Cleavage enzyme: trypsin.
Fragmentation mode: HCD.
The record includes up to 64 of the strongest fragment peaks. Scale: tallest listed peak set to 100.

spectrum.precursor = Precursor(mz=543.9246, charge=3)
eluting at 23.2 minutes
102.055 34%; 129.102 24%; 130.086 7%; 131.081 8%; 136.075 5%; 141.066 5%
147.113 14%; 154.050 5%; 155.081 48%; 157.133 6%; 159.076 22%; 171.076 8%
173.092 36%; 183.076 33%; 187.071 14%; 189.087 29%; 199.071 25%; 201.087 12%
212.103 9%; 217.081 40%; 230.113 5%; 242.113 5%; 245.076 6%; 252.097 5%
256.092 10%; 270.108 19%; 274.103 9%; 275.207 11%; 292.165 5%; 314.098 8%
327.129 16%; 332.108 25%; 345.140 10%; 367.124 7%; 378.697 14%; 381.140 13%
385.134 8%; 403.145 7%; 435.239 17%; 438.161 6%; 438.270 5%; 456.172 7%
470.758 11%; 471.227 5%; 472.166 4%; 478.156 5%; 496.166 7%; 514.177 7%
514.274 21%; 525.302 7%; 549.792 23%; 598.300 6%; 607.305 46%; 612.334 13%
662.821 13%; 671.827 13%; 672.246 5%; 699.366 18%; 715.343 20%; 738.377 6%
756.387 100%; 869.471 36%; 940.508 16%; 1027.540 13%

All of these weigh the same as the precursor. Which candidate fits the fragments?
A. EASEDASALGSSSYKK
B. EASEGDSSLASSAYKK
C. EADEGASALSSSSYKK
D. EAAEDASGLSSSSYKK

Final answer: A, EASEDASALGSSSYKK. A count of matched b and y ions gives 19 for A, 7 for B, 8 for C and 8 for D.

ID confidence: 99%
Fragment annotation: y7 (756.39), y12^2 (607.31), int. SE (217.08), a2 (173.09), y8 (869.47), a1 (102.06), b2-18 (183.08), int. SE-28 (189.09), int. SE-18 (199.07), int. SED (332.11), y1-18 (129.10), y11^2 (549.79), int. AS (159.08), y10^2 (514.27), y14^2 (715.34), b3-18 (270.11), y6 (699.37), y8^2 (435.24), y9 (940.51), y1 (147.11), int. DA (187.07), y7^2 (378.70), y13-18^2 (662.82), y13^2 (671.83), y10 (1027.54), y5 (612.33), b2 (201.09), y2 (275.21), y9^2 (470.76), int. DASA (345.14), int. DAS-18 (256.09), int. ASA-18 (212.10), int. DAS (274.10), int. SED-18 (314.10), int. AS-28 (131.08), y4 (525.30), int. ASED (403.15), b5-18 (514.18), y1-17 (130.09), y7-18 (738.38), int. ED (245.08), y12-18^2 (598.30), immonium Y (136.08), int. YK (292.17), y3 (438.27), int. AS-18 (141.07), b7-18 (672.25), int. ASA (230.11)